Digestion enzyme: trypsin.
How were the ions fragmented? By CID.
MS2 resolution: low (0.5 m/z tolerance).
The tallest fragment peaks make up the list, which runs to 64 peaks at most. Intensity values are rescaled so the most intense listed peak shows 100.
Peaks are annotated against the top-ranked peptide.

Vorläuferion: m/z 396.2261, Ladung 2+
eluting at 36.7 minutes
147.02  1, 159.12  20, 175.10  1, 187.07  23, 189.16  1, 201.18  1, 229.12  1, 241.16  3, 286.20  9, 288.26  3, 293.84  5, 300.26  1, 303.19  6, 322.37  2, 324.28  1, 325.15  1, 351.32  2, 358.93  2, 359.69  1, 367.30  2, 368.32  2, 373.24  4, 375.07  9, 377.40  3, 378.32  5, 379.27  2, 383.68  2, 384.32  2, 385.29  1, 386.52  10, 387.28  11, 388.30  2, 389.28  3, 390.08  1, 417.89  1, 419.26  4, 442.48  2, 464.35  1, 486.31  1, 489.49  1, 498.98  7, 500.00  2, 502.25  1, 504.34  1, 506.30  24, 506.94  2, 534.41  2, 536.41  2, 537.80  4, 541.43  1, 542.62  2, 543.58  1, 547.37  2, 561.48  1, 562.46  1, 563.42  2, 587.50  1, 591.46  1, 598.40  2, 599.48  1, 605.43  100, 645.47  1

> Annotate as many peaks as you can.
288.26 y2 +LR
419.26 y3 +M
506.30 y4 +S
605.43 y5 +V
303.19 y5(2+)
187.07 b2 +SV
286.20 b3 +V
373.24 b4 +S
159.12 a2
387.28 p-18(2+)

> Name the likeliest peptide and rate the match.
* SVVSMLR, near certain

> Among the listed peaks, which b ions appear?
b2, b3 and b4.